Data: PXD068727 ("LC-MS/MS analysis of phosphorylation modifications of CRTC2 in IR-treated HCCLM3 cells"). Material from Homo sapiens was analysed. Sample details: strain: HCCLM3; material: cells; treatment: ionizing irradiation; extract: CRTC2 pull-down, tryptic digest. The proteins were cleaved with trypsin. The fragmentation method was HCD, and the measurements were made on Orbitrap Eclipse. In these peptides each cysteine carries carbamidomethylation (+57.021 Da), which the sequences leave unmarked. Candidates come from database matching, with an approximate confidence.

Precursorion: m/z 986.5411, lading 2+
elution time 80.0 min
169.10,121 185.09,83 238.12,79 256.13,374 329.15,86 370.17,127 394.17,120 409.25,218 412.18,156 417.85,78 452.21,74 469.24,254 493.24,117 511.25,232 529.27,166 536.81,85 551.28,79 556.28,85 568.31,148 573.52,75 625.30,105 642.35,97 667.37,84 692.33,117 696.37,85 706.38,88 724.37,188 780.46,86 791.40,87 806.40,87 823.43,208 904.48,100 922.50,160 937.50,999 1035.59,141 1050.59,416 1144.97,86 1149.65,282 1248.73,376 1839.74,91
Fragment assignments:
409.25,y3
937.50,y9
1050.59,y10
1149.65,y11
1248.73,y12
169.10,b2
256.13,b3
511.25,b6
625.30,b7
724.37,b8
823.43,b9
922.50,b10
1035.59,b11
238.12,b3-H2O
493.24,b6-H2O
806.40,b9-NH3
904.48,b10-H2O
696.37,a8
185.09,int(SP)
329.15,int(PSGS)
370.17,int(PASN)
469.24,int(PASNV)
529.27,int(PSGSTV)
568.31,int(PASNVV)
Candidate sequences:
1) PASPASNVVVLPSGSTVYVK (confidence 90%)
Error: -0.0 ppm
Bonds covered: 9 of 19
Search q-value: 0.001
Protein match: BRCA2-interacting transcriptional repressor EMSY (EMSY, Q7Z589)
Residues: 171-190
Stretches of unproven order: P1-A2, P4-S6, P12-V17, Y18-K20